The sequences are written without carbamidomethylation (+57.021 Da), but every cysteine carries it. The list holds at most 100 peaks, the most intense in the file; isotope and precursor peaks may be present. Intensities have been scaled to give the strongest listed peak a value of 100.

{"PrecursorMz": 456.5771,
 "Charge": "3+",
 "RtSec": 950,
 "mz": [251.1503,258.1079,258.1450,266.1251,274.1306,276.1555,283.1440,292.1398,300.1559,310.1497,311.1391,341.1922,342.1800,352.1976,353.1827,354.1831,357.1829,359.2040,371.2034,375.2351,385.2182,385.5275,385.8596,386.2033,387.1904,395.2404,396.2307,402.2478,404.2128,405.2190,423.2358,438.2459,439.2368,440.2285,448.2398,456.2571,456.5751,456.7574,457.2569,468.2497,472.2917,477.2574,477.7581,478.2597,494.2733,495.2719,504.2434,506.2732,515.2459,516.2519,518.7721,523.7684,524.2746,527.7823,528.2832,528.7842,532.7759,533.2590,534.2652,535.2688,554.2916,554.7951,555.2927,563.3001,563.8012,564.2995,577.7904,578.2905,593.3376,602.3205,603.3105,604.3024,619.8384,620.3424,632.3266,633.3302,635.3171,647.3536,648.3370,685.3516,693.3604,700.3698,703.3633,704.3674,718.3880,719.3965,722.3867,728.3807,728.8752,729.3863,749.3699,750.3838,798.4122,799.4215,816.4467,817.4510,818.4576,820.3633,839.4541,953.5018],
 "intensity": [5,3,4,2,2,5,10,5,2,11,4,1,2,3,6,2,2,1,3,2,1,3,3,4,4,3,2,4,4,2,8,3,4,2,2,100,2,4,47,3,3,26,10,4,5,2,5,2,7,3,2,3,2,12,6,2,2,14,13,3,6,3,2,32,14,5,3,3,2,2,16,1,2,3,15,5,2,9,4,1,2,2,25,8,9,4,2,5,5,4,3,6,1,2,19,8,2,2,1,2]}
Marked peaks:
251.1503 → internal-HL
258.1079 → internal-EQ
258.1450 → y2-18
276.1555 → y2
292.1398 → internal-ATH-18
300.1559 → internal-AVE
310.1497 → internal-ATH
352.1976 → internal-THL
386.2033 → y3-18
387.1904 → y3-17
404.2128 → y3
405.2190 → y3 isotope
423.2358 → internal-LATH
456.5751 → parent(3+)
468.2497 → y8-18(2+)
477.2574 → y8(2+)
477.7581 → y8(2+) isotope
478.2597 → y8(2+) 2nd isotope
515.2459 → y4-18
516.2519 → y4-18 isotope
518.7721 → y9-18(2+)
527.7823 → y9(2+)
528.2832 → y9(2+) isotope
528.7842 → y9(2+) 2nd isotope
533.2590 → y4
554.2916 → y10-18(2+)
554.7951 → y10-18(2+) isotope
555.2927 → y10-18(2+) 2nd isotope
563.3001 → y10(2+)
563.8012 → y10(2+) isotope
564.2995 → y10(2+) 2nd isotope
619.8384 → y11(2+)
632.3266 → y5
633.3302 → y5 isotope
647.3536 → b6-18
685.3516 → y6-18
703.3633 → y6
704.3674 → y6 isotope
718.3880 → b7-18
719.3965 → b7-18 isotope
799.4215 → y7-17
816.4467 → y7
817.4510 → y7 isotope
818.4576 → y7 2nd isotope
953.5018 → y8
Best candidate: ELATHLAVEQEK (very strong, 99%)
Molecular formula: C59H98N16O21
Monoisotopic mass: 1366.7092 Da
Share of listed intensity explained: 50%
Source protein: histidine kinase (MXAN_2785, Q1D8M1)
Protein's organism: Myxococcus xanthus
Stretches of unproven order: E11-K12

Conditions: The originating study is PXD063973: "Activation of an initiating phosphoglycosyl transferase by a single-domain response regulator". This sample is of Myxococcus xanthus DK 1622 origin. Conditions of this sample: strain: DK1622 background; material: cells. Proteins were proteolysed with trypsin. Data were collected with HCD fragmentation on Orbitrap Exploris 480.